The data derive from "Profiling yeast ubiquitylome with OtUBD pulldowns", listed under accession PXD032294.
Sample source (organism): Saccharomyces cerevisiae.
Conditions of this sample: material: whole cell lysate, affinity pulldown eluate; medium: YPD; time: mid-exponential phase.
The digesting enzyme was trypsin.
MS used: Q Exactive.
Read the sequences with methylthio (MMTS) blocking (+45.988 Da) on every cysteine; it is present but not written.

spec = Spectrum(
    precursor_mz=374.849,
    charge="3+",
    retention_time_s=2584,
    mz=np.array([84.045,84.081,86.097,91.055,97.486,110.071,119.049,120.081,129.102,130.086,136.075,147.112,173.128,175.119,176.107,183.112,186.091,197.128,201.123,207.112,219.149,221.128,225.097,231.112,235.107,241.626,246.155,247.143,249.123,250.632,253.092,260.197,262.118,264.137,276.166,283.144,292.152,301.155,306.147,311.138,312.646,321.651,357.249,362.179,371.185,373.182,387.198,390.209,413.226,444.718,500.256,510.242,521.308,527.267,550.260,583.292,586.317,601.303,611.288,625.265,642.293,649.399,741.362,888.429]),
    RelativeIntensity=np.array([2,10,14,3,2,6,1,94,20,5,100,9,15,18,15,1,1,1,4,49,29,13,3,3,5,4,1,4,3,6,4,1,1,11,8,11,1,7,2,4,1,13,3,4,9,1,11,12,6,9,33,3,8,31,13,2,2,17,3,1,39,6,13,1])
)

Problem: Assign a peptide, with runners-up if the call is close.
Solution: AYFVDHNTR (near certain, 99%)

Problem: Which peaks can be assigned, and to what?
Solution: 175.119 -> y1 | 276.166 -> y2 | 390.209 -> y3 | 527.267 -> y4 | 264.137 -> y4(2+) | 642.293 -> y5 | 321.651 -> y5(2+) | 741.362 -> y6 | 371.185 -> y6(2+) | 888.429 -> y7 | 444.718 -> y7(2+) | 235.107 -> b2 | 373.182 -> y3-NH3 | 510.242 -> y4-NH3 | 625.265 -> y5-NH3 | 312.646 -> y5-H2O(2+) | 362.179 -> y6-H2O(2+) | 207.112 -> a2 | 219.149 -> int. FV-CO | 225.097 -> int. DH-CO | 247.143 -> int. FV | 253.092 -> int. DH | 283.144 -> int. YF-CO | 311.138 -> int. YF | 110.071 -> imm H | 120.081 -> imm F | 136.075 -> imm Y

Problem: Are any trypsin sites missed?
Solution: It has none.

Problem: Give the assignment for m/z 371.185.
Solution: Ion y6(2+) is the peak at m/z 371.185: the last 6 residues (VDHNTR), charge 2+.